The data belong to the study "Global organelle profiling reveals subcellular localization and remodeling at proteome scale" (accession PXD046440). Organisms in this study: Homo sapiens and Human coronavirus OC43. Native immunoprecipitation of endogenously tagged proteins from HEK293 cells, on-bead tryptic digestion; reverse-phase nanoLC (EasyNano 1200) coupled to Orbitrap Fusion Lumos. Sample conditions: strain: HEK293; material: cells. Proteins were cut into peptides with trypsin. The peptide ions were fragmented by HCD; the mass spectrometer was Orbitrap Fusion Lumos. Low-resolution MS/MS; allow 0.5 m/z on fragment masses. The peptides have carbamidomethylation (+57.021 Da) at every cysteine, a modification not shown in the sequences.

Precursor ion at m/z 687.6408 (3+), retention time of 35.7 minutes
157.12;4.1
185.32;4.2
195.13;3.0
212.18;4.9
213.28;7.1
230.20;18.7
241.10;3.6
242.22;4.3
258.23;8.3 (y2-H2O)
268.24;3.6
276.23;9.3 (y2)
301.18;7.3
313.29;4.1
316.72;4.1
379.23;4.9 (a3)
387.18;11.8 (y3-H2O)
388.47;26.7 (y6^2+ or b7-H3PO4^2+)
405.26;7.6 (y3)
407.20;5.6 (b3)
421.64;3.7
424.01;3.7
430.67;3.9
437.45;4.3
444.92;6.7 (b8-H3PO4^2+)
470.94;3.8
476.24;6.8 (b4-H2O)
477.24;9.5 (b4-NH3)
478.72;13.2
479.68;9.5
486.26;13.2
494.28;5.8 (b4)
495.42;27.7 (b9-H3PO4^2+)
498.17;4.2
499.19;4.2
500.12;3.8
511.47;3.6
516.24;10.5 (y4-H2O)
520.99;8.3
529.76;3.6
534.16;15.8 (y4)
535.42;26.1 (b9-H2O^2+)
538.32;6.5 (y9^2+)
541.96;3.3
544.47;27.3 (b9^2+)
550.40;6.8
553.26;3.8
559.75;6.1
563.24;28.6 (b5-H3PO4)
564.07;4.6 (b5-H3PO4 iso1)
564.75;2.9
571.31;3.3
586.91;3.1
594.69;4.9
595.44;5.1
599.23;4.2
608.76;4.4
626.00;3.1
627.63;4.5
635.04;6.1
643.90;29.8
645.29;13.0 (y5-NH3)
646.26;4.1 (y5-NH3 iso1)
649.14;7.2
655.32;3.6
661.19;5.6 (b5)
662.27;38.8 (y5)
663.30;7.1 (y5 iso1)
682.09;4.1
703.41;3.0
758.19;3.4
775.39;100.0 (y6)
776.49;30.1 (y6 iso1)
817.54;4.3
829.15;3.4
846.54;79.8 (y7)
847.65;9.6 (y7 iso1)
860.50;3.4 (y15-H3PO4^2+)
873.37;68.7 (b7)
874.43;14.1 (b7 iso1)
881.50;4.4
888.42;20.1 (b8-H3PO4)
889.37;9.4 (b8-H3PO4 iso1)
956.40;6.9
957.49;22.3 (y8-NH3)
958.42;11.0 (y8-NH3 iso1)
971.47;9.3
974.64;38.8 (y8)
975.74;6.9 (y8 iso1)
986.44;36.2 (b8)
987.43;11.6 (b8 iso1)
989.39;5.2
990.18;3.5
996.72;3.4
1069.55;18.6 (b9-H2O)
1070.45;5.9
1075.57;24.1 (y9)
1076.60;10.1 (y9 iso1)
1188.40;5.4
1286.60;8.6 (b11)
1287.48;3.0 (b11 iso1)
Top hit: RSYSS(ph)PDITQAIQEEEK 0.95
Modifications: phosphorylation on S5
Theoretical neutral mass: 2059.9099 Da
Precursor mass error: -4.5 ppm
Explained intensity: 73%
Backbone bonds with an ion: 12 of 16
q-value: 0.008
Protein match: Ubiquitin carboxyl-terminal hydrolase 8 (USP8, P40818)
Position in protein: 715-731
Taxon: Homo sapiens
Order not shown by the fragments: R1-Y3, P6-D7, E16-K17